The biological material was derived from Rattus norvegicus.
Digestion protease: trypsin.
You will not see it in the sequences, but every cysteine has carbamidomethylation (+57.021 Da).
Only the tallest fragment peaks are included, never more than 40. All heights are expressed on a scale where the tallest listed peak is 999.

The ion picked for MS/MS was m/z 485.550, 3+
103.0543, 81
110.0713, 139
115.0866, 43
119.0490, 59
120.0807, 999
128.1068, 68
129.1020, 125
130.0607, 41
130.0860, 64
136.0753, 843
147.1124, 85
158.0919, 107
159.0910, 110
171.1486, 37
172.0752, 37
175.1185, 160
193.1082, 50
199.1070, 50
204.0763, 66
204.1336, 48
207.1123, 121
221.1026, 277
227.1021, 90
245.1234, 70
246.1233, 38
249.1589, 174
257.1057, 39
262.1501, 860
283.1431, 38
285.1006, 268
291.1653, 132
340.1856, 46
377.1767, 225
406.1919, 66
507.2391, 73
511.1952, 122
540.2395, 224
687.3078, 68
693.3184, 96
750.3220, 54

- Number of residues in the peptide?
  Length: 12 residues.

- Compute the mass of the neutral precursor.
  M = (m/z − 1.00728) × 3 = 1453.628 Da.

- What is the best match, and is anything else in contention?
  M[+15.9949]HPELGSFYDSR
Estimated confidence: 0.98

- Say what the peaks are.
  175.1185  y1
262.1501  y2
377.1767  y3
540.2395  y4
687.3078  y5
285.1006  b2
511.1952  b4
158.0919  y1-NH3
245.1234  y2-NH3
221.1026  b2-CH4SO
750.3220  b7-H2O
257.1057  a2
199.1070  PE-CO internal
227.1021  PE internal
340.1856  PEL internal
110.0713  imm H
120.0807  imm F
136.0753  imm Y

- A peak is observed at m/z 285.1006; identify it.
  The annotation at m/z 285.1006 is b2, which stands for the first 2 residues (MH), charge 1+.

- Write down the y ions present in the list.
  y1, y2, y3, y4 and y5.

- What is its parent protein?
  Fibrinogen alpha chain (Fga, P06399), residues 456 to 467 (not unique: other genes encoding it, 1).